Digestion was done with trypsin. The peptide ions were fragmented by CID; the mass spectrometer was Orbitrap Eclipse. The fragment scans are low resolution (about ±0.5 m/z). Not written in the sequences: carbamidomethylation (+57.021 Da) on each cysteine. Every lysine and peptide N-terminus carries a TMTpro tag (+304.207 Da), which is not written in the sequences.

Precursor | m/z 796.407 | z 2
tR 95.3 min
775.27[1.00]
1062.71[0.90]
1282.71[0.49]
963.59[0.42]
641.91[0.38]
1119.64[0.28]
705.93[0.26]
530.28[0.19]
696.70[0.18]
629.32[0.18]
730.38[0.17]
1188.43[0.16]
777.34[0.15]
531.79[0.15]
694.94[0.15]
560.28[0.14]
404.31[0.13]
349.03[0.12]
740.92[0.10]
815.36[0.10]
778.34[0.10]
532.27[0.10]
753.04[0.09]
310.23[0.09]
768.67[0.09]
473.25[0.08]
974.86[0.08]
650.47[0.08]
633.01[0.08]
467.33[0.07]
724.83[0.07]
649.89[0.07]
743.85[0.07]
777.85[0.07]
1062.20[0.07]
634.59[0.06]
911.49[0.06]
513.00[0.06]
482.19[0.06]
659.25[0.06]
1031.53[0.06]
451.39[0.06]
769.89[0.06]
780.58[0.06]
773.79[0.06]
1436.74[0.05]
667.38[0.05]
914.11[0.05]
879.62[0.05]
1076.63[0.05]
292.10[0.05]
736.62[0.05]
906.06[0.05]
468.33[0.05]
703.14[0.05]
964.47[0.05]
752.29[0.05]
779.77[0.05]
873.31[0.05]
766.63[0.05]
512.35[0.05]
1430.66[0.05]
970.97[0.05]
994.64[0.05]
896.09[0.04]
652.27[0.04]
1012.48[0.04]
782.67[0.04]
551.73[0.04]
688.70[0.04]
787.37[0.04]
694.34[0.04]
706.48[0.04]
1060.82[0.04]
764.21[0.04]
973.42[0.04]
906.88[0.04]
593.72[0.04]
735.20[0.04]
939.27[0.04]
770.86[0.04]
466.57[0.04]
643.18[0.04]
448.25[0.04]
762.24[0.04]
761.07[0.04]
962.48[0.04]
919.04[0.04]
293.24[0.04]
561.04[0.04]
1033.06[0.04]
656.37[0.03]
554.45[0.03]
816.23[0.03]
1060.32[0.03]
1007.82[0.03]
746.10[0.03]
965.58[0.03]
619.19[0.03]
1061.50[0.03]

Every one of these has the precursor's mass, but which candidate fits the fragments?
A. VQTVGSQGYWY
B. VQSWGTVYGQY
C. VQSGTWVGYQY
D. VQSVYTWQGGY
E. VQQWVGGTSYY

Option C: VQSGTWVGYQY.

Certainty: confident, 99%
Peak labels:
y(2)	310.23
y(3)	473.25
y(4)	530.28
y(5)	629.32
y(6)	815.36
y(8)	973.42
y(10)	1188.43
b(1)	404.31
b(2)	532.27
b(5)	777.34
b(6)	963.59
b(7)	1062.71
b(8)	1119.64
b(9)	1282.71
y(6) iso1	816.23
b(6) iso1	964.47